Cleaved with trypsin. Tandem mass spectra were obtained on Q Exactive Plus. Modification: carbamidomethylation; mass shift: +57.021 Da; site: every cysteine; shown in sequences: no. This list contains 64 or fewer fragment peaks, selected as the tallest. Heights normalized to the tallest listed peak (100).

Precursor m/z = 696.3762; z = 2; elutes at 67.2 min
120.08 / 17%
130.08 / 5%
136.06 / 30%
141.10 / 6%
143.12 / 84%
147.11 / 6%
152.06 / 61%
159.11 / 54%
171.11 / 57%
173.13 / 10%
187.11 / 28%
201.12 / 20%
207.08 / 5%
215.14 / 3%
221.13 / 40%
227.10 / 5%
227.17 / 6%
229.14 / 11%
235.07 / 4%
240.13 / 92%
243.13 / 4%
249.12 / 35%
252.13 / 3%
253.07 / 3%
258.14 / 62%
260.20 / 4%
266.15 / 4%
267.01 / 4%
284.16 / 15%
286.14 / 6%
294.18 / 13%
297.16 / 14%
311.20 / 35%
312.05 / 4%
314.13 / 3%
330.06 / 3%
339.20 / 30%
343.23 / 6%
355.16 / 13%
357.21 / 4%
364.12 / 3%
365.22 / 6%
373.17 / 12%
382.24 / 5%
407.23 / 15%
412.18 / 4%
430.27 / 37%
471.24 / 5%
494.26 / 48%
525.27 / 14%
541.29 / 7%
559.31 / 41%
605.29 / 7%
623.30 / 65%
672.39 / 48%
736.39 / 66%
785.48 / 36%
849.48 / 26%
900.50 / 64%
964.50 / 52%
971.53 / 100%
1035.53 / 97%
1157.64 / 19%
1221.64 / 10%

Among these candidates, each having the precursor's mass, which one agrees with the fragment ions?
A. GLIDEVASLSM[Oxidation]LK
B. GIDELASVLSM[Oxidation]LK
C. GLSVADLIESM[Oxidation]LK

C
How many b and y ions match? 6 for A, 7 for B and 13 for C.

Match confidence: 0.99
Peak labels:
- 130.08: y1-NH3
- 143.12: a2
- 147.11: y1
- 159.11: int SV-CO
- 171.11: b2
- 173.13: int LS-CO
- 187.11: int SV
- 201.12: int LS
- 215.14: int IE-CO
- 227.17: int LI
- 235.07: int SM[Oxidation]
- 240.13: b3-H2O
- 243.13: int IE
- 258.14: b3
- 260.20: y2
- 286.14: int VAD
- 339.20: b4-H2O
- 343.23: y3-CH4SO
- 357.21: b4
- 364.12: int ESM[Oxidation]
- 373.17: int SVAD
- 407.23: y3
- 430.27: y4-CH4SO
- 471.24: int DLIE
- 494.26: y4
- 525.27: b6-H2O
- 559.31: y5-CH4SO
- 605.29: y5-H2O
- 623.30: y5
- 672.39: y6-CH4SO
- 736.39: y6
- 785.48: y7-CH4SO
- 849.48: y7
- 900.50: y8-CH4SO
- 964.50: y8
- 971.53: y9-CH4SO
- 1035.53: y9
- 1157.64: y11-CH4SO
- 1221.64: y11